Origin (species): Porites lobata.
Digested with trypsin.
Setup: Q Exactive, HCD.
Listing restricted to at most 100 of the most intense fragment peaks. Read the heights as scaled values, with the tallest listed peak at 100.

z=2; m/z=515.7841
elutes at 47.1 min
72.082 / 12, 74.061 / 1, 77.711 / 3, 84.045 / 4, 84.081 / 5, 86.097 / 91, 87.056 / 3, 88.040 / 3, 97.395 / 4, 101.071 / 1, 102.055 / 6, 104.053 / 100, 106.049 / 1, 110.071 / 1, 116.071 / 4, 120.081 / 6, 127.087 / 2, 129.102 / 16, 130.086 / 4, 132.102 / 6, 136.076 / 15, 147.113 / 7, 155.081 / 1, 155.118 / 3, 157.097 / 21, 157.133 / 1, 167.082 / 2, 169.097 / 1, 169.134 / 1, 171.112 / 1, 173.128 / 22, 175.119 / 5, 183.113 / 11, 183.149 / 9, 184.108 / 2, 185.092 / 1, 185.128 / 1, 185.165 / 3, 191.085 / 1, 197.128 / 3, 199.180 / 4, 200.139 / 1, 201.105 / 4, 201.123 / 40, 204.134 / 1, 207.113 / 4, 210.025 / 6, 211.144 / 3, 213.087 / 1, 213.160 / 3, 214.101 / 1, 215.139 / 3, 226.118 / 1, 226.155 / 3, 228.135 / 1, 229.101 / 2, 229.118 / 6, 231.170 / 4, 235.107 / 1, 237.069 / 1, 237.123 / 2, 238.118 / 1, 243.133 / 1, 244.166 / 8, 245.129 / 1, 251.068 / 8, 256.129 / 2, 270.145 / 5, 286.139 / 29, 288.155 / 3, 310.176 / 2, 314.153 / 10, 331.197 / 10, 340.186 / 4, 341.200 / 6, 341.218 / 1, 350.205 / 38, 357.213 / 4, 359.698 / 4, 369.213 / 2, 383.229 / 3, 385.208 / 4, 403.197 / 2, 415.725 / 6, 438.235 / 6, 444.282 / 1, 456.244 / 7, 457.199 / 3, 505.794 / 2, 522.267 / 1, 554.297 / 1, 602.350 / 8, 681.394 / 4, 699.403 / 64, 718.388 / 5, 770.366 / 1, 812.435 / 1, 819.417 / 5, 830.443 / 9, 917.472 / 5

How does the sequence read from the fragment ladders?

Since the precursor at m/z 515.7841 has charge 2+, its neutral mass is 1029.554 Da.

We read the y series from the C-terminus, starting from water plus a proton (19.018):
y1 147.113: +128.095 = K
y2 244.166: +97.053 = P
y3 331.197: +87.031 = S
y4 444.282: +113.085 = L/I
y6 602.350: +158.068 = a gap (could be A + S, or G + T, in either order)
y7 699.403: +97.053 = P
y8 830.443: +131.040 = M
y9 917.472: +87.029 = S
Going from the last y ion to the whole peptide (MH+): 113.09 = L/I

From these steps alone: LSMP{158.068}LSPK. Mass does not tell L from I, so L stands for either.

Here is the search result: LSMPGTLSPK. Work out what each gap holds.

158.068 Da is GT, whose residues add up to 158.069.
Calculated mass 1029.553 Da; observed 1029.554 Da.

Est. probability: 99%
Fragment annotation: 104.053 is Imm-M, 86.097 is Imm-L/I, 699.403 is y7, 201.123 is b2, 350.205 is y7^2, 173.128 is a2, 157.097 is SP-28 internal, 129.102 is y1-18, 183.113 is b2-18, 331.197 is y3, 314.153 is b3-18, 830.443 is y8, 244.166 is y2, 602.350 is y6, 456.244 is PGTLS internal, 147.113 is y1, 341.200 is y7-18^2, 415.725 is y8^2, 917.472 is y9, 84.081 is Imm-K-17, 130.086 is y1-17, 681.394 is y7-18, 201.105 is MP-28 internal, 226.155 is y2-18, 215.139 is TL internal, 197.128 is TL-18 internal, 256.129 is PGT internal, 369.213 is PGTL internal, 127.087 is PG-28 internal, 167.082 is SP-18 internal, 229.101 is MP internal, 155.081 is PG internal, 238.118 is PGT-18 internal, 812.435 is y8-18, 444.282 is y4, 74.061 is Imm-T, 185.092 is SP internal